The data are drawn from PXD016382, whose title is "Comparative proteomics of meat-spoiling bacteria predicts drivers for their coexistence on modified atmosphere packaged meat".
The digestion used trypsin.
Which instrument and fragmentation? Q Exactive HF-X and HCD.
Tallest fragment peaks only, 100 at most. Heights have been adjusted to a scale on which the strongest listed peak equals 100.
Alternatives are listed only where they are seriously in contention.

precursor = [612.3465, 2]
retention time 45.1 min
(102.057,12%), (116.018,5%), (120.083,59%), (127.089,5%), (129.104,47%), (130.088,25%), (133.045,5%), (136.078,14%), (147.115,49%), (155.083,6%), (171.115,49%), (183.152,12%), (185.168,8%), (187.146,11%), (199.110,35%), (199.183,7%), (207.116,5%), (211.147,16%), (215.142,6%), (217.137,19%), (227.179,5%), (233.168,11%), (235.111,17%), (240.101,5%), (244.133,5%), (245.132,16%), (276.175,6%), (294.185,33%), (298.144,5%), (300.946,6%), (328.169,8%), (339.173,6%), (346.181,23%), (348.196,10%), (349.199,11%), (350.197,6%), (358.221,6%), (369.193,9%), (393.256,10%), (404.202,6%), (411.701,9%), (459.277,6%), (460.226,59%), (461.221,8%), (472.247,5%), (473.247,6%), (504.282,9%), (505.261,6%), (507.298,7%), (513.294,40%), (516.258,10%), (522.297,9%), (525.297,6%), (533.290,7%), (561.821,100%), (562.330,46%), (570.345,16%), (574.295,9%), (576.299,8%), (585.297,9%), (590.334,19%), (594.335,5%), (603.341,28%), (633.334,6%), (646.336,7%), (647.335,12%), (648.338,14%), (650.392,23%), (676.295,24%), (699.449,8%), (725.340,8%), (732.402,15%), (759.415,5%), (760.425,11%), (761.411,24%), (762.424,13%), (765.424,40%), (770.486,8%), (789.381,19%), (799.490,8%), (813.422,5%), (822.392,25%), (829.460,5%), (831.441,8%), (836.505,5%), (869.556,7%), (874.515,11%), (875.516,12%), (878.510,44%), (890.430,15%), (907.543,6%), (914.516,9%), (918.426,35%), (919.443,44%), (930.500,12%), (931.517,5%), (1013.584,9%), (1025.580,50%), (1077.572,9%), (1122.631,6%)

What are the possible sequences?
TPFLDKEVFK - high, 99%

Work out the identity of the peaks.
147.115  y(1)+
294.185  y(2)+
393.256  y(3)+
522.297  y(4)+
650.392  y(5)+
765.424  y(6)+
878.510  y(7)+
1025.580  y(8)+
513.294  y(8)++
1122.631  y(9)+
561.821  y(9)++
199.110  b(2)+
346.181  b(3)+
574.295  b(5)+
831.441  b(7)+
930.500  b(8)+
1077.572  b(9)+
129.104  y(1)-H2O+
130.088  y(1)-NH3+
276.175  y(2)-H2O+
328.169  b(3)-H2O+
813.422  b(7)-H2O+
171.115  a(2)+
603.341  precursor-H2O++
217.137  internal PF-CO
244.133  internal DK
245.132  internal PF
472.247  internal DKEV
473.247  internal PFLD
102.057  imm(E)
120.083  imm(F)

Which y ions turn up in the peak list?
y1, y2, y3, y4, y5, y6, y7, y8 and y9.

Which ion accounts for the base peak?
m/z 561.821 is y(9)++: the last 9 residues (PFLDKEVFK), charge 2+.